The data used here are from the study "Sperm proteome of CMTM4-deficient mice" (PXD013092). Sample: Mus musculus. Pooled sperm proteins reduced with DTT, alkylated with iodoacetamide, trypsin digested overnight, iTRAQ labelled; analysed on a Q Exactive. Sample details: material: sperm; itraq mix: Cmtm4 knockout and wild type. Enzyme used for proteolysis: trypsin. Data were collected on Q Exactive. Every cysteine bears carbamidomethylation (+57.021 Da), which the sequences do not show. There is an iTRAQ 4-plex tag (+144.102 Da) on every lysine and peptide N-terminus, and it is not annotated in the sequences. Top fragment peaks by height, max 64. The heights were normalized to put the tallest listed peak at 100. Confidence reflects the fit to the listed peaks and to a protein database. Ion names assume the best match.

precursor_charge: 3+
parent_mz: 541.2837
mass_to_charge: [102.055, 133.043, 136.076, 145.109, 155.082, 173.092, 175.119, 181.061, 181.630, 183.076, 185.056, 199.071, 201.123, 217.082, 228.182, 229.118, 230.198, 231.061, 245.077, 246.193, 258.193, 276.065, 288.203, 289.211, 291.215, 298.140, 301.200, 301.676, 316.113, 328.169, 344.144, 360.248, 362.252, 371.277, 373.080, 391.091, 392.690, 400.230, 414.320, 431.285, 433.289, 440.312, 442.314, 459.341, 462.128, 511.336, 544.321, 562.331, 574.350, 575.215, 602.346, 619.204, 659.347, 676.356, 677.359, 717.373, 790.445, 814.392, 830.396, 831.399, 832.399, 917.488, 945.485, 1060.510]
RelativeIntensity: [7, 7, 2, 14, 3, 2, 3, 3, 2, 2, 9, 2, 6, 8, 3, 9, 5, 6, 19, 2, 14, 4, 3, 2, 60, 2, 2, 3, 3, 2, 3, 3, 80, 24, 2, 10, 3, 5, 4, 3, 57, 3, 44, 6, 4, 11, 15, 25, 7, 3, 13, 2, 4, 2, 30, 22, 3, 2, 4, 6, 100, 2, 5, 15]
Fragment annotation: 102.06 imm(E); 133.04 imm(C(cam)); 145.11 tag ion; 181.63 y2^2; 201.12 internal DL-CO; 217.08 internal DE-CO; 229.12 internal DL; 230.20 a1; 231.06 internal DD; 245.08 internal DE; 258.19 b1; 276.07 internal CD; 291.22 y1; 316.11 internal DEA; 344.14 internal DDL; 362.25 y2; 371.28 b2; 391.09 internal CDD; 414.32 a3; 433.29 y3; 442.31 b3; 462.13 internal ACDD; 544.32 y4-H2O; 562.33 y4; 574.35 a4; 602.35 b4; 659.35 y5-H2O; 677.36 y5; 717.37 b5; 790.45 y6; 814.39 b6-H2O; 832.40 b6; 917.49 a7; 945.49 b7; 1060.51 b8
Shortlist:
1. ILACDDLDEAAK [high, 99%]
Chemical formula: C63[13C]6H116N16[15N]2O24S; Precursor error: +1.2 ppm; Share of listed intensity explained: 87%; Bonds covered: 11 of 11; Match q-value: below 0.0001; Protein's organism: Mus musculus; Residues whose order the peaks leave open: none